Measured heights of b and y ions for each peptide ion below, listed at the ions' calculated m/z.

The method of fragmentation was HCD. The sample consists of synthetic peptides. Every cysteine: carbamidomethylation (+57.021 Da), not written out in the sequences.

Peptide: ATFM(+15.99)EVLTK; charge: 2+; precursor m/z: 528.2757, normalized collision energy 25
147.113 ... 90 y1
173.092 ... 220 b2
248.160 ... 150 y2
320.160 ... 20 b3
361.245 ... 130 y3
368.699 ... 10 y6^2+
442.233 ... 999 y7^2+
460.313 ... 60 y4
467.196 ... 40 b4
492.757 ... 250 y8^2+
589.356 ... 180 y5
596.238 ... 30 b5
695.307 ... 40 b6
736.391 ... 340 y6
808.391 ... 40 b7
883.459 ... 509 y7
909.439 ... 20 b8
984.507 ... 30 y8

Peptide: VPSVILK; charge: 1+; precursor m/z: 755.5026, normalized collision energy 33
147.113 ... 230 y1
197.128 ... 170 b2
260.197 ... 310 y2
284.160 ... 949 b3
373.281 ... 490 y3
383.229 ... 959 b4
472.349 ... 160 y4
496.313 ... 999 b5
559.381 ... 110 y5
609.397 ... 280 b6
656.434 ... 490 y6

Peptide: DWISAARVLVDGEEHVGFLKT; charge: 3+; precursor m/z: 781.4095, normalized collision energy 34
120.066 ... 70 y1
248.160 ... 180 y2
302.114 ... 999 b2
361.245 ... 40 y3
400.706 ... 40 b7^2+
401.235 ... 20 y7^2+
415.198 ... 70 b3
450.240 ... 20 b8^2+
502.230 ... 20 b4
508.313 ... 20 y4
558.788 ... 30 y10^2+
565.334 ... 100 y5
616.301 ... 10 y11^2+
664.403 ... 50 y6
800.405 ... 20 b7
801.462 ... 40 y7
839.913 ... 120 b15^2+
885.481 ... 30 y16^2+
889.447 ... 40 b16^2+
899.473 ... 40 b8
917.958 ... 80 b17^2+
920.999 ... 50 y17^2+
930.504 ... 20 y8
964.515 ... 290 y18^2+
991.492 ... 70 b18^2+
1012.557 ... 80 b9
1021.057 ... 170 y19^2+
1048.034 ... 30 b19^2+
1059.547 ... 10 y9
1111.626 ... 30 b10
1116.568 ... 40 y10
1226.653 ... 40 b11
1231.595 ... 30 y11
1330.664 ... 10 y12

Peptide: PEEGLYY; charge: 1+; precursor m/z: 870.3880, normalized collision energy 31
182.081 ... 40 y1
227.103 ... 999 b2
345.145 ... 280 y2
356.145 ... 749 b3
413.167 ... 869 b4
458.229 ... 20 y3
526.251 ... 460 b5
644.293 ... 110 y5
689.314 ... 110 b6

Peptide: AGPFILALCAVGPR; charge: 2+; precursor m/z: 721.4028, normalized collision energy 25
226.119 ... 40 b3
272.172 ... 90 y2
329.193 ... 290 y3
373.187 ... 190 b4
428.262 ... 70 y4
486.271 ... 440 b5
499.299 ... 100 y5
599.355 ... 300 b6
657.374 ... 270 y12^2+
659.329 ... 340 y6
670.392 ... 240 b7
685.884 ... 20 y13^2+
772.413 ... 420 y7
783.476 ... 130 b8
843.451 ... 739 y8
943.507 ... 50 b9
956.535 ... 999 y9
1014.544 ... 60 b10
1069.619 ... 220 y10
1113.613 ... 110 b11
1170.634 ... 30 b12
1216.687 ... 40 y11

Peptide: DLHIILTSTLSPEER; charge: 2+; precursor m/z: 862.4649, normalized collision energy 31
175.119 ... 70 y1
304.162 ... 80 y2
366.177 ... 999 b3
479.261 ... 480 b4
530.257 ... 90 y4
592.345 ... 240 b5
617.289 ... 90 y5
705.429 ... 80 b6
730.373 ... 60 y6
748.409 ... 100 y13^2+
806.477 ... 30 b7
831.421 ... 80 y7
918.453 ... 200 y8
1019.500 ... 410 y9
1132.584 ... 509 y10
1245.668 ... 749 y11
1358.753 ... 300 y12

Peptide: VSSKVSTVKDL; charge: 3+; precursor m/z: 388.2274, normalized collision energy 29
132.102 ... 120 y1
187.108 ... 190 b2
247.129 ... 370 y2
375.224 ... 669 y3
402.235 ... 480 b4
445.271 ... 310 y8^2+
474.292 ... 190 y4
488.787 ... 260 y9^2+
501.303 ... 70 b5
532.303 ... 999 y10^2+
575.340 ... 130 y5
588.335 ... 20 b6
662.372 ... 659 y6
689.383 ... 230 b7
761.440 ... 480 y7
889.535 ... 80 y8
976.567 ... 10 y9

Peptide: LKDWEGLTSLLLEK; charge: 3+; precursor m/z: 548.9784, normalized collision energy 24
147.113 ... 70 y1
242.186 ... 90 b2
251.665 ... 10 y4^2+
276.155 ... 100 y2
308.207 ... 40 y5^2+
336.671 ... 40 b5^2+
351.723 ... 70 y6^2+
357.213 ... 30 b3
365.182 ... 70 b6^2+
389.239 ... 230 y3
402.247 ... 420 y7^2+
421.724 ... 150 b7^2+
458.789 ... 30 y8^2+
472.248 ... 150 b8^2+
502.324 ... 430 y4
515.764 ... 20 b9^2+
572.306 ... 20 b10^2+
615.408 ... 350 y5
628.848 ... 20 b11^2+
672.335 ... 100 b5
702.440 ... 829 y6
729.357 ... 430 b6
766.422 ... 80 y13^2+
803.487 ... 999 y7
842.441 ... 380 b7
916.571 ... 40 y8
943.488 ... 60 b8
973.593 ... 80 y9
1030.520 ... 50 b9
1102.635 ... 10 y10
1143.604 ... 20 b10
1256.688 ... 10 b11

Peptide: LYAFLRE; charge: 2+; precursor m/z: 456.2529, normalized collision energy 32
277.155 ... 110 b2
304.162 ... 20 y2
348.192 ... 20 b3
417.246 ... 60 y3
564.314 ... 200 y4
635.351 ... 999 y5
798.414 ... 340 y6